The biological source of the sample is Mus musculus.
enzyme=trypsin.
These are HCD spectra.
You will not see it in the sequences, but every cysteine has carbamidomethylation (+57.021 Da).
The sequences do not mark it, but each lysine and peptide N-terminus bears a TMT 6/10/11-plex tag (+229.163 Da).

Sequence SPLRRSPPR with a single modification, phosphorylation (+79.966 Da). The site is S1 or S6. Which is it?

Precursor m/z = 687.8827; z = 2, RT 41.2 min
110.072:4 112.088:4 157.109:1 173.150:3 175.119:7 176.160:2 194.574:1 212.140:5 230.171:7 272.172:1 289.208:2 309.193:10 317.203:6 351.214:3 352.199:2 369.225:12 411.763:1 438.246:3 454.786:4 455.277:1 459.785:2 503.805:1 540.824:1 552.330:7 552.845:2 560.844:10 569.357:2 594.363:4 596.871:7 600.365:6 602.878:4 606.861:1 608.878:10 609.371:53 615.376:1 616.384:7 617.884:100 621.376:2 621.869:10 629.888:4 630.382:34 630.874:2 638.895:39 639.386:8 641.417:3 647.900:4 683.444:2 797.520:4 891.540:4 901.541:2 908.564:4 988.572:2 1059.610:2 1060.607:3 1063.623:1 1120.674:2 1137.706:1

On the basis of b1 at 317.203 and b4 at 683.444, the site that fits is S6, not S1. S6 is the site: SPLRRS[Phospho]PPR.

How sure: 99%
Peak labels: 175.119 -> y1 +R, 272.172 -> y2 +P, 369.225 -> y3 +P, 317.203 -> b1 +S, 683.444 -> b4 +PLR, 157.109 -> y1-H2O, 351.214 -> y3-H2O, 352.199 -> y3-NH3, 438.246 -> y4-H3PO4, 411.763 -> b5-NH3++, 908.564 -> b6-H3PO4, 454.786 -> b6-H3PO4++, 289.208 -> a1, 638.895 -> p-H3PO4++, 112.088 -> immonium R-NH3, 230.171 -> cleaved tag